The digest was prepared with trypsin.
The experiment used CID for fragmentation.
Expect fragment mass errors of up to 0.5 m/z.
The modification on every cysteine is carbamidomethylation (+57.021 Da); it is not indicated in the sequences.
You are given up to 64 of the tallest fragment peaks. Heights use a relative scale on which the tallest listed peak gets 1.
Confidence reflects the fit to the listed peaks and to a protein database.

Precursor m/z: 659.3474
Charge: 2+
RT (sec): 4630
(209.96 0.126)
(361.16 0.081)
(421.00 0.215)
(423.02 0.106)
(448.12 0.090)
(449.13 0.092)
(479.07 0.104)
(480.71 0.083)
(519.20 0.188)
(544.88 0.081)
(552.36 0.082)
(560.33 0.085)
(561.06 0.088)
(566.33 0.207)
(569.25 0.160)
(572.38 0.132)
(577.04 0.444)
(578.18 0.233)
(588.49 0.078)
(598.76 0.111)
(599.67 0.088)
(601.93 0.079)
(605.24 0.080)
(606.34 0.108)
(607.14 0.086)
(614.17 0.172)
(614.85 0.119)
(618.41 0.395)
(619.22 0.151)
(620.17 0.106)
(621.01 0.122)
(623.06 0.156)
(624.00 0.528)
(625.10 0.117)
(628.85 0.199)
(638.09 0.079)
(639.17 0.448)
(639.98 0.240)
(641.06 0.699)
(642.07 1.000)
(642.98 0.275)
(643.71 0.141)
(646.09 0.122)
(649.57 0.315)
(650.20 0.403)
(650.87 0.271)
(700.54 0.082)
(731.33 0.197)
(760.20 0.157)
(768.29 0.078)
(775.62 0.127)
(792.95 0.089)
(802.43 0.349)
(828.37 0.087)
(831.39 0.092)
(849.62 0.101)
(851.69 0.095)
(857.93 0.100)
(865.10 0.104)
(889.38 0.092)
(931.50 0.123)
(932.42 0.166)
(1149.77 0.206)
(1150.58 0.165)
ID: APSMEALVAGMLK - 0.99
Calculated mass: 1316.6832 Da | Mass error: -2.3 ppm | Backbone bonds with an ion: 7 of 12 | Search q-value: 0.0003
Interpreted peaks: 624.00 = y12^2+; 650.20 = prec-18^2+; 618.41 = y6; 802.43 = y8; 731.33 = y7; 519.20 = y5; 569.25 = b6-18; 619.22 = y6 isotope; 931.50 = y9; 448.12 = y4